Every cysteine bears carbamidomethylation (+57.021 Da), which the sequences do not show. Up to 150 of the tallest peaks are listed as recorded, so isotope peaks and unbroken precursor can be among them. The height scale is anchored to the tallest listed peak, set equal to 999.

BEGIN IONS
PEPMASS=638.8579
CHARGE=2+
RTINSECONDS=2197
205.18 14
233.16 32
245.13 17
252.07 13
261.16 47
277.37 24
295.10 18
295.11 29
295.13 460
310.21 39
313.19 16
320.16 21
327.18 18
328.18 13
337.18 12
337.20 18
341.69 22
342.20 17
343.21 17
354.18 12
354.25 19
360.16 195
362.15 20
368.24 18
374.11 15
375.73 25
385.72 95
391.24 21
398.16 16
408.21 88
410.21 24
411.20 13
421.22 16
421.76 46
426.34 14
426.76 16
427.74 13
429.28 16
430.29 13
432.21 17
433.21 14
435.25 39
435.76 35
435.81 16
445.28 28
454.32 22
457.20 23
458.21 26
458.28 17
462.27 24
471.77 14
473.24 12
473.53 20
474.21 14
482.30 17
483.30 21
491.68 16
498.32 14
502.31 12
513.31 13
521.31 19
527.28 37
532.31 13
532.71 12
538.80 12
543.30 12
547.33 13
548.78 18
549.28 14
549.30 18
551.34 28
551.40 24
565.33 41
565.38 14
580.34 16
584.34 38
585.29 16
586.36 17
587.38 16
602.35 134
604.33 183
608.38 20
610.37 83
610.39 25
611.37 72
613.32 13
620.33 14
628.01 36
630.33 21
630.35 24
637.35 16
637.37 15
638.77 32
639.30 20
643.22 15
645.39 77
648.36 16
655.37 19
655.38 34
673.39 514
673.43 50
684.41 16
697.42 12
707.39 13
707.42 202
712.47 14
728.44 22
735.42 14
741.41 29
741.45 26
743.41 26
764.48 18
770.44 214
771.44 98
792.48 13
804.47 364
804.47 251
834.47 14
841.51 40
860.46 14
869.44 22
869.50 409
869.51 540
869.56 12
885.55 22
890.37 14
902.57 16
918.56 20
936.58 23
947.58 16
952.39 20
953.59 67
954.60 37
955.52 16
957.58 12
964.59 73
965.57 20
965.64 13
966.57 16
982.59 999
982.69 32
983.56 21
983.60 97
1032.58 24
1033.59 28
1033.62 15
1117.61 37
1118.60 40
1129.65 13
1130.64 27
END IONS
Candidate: MIDLPPPAVPAR, 90%
Mods: none; Molecular formula: C58H97N15O15S; Calculated mass: 1275.7009 Da; Intensity explained: 11%; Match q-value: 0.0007; Protein match: Quinolinate synthase (nadA, B8H2F3); Protein's organism: Caulobacter vibrioides; Residues the ladder does not order: M1-I2, A8-V9, P10-R12
Peak labels: 343.21 y3; 513.31 y5; 610.37 y6; 707.42 y7; 804.47 y8; 1032.58 y10; 245.13 b2; 360.16 b3; 473.24 b4; 630.35 parent-NH3^2+; 1033.59 y10 isotope

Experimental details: The sample material stems from Caulobacter vibrioides NA1000. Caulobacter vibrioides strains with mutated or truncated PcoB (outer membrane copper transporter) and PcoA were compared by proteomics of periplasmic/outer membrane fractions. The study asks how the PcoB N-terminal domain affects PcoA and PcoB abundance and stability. Sample conditions: strain: NA1000; medium: PYE. Peptides were generated by digestion with trypsin. Measured on timsTOF Pro.